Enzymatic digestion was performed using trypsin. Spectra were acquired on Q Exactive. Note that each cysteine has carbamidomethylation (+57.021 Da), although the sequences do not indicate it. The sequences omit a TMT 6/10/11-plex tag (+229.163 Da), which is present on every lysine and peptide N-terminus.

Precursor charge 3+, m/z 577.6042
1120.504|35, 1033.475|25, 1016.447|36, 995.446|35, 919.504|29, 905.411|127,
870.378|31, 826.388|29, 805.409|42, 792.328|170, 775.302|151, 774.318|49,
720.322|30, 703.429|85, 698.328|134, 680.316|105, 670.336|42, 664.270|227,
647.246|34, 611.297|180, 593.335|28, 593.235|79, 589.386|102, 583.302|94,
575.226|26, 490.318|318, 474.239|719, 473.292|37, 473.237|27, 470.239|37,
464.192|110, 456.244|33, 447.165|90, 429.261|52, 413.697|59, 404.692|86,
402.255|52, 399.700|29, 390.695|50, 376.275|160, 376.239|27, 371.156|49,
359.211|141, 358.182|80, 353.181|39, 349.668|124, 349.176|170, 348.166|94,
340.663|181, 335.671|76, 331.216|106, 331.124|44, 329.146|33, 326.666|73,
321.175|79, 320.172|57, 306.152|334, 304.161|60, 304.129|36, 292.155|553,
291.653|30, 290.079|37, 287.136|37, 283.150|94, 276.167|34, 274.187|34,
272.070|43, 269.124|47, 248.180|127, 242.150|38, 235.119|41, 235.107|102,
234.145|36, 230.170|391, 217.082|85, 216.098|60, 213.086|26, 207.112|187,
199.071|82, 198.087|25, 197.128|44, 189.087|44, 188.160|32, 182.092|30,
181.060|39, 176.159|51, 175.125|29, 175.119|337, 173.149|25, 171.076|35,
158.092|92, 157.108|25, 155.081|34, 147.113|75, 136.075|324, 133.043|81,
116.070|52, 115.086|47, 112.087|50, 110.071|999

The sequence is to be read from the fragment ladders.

Precursor m/z = 577.6042, charge = 3+, neutral mass = 1729.791 Da.

y ladder, starting at 19.018 for water plus a proton, read from the C-terminus:
y1 175.119: +156.101 = R
y2 304.161: +129.042 = E
y3 464.192: +160.031 = C(+57.02)
y4 593.235: +129.043 = E
y5 664.270: +71.035 = A
y6 792.328: +128.058 = Q
y7 905.411: +113.083 = L/I
y8 1033.475: +128.064 = Q
y9 1120.504: +87.029 = S
Spacing between the final y ion and MH+: 610.29 = a gap, not read here

b ladder, read from the N-terminal end, beginning with a proton (1.007):
b1 359.211: +358.204 = E with the terminal +229.16
b2 474.239: +115.028 = D
b3 611.297: +137.058 = H
b4 698.328: +87.031 = S
b5 826.388: +128.060 = Q

Match: EDHSQLQAECER, calculated mass 1729.789 Da. The steps do not tell L from I, so the letters chosen there are not shown by the ladders.

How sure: very strong
Fragment matches: 175.119 (y1), 304.161 (y2), 464.192 (y3), 593.235 (y4), 664.270 (y5), 792.328 (y6), 905.411 (y7), 1033.475 (y8), 1120.504 (y9), 359.211 (b1), 474.239 (b2), 611.297 (b3), 306.152 (b3++), 698.328 (b4), 349.668 (b4++), 826.388 (b5), 413.697 (b5++), 470.239 (b6++), 157.108 (y1-H2O), 158.092 (y1-NH3), 287.136 (y2-NH3), 447.165 (y3-NH3), 575.226 (y4-H2O), 647.246 (y5-NH3), 774.318 (y6-H2O), 775.302 (y6-NH3), 1016.447 (y8-NH3), 680.316 (b4-H2O), 340.663 (b4-H2O++), 404.692 (b5-H2O++), 331.216 (a1), 583.302 (a3), 670.336 (a4), 198.087 (int. SQ-H2O), 216.098 (int. SQ), 242.150 (int. QL), 272.070 (int. EC-H2O), 290.079 (int. EC), 329.146 (int. QAE), 110.071 (immonium H), 112.087 (immonium R-NH3), 133.043 (immonium C(cam)), 230.170 (tag ion)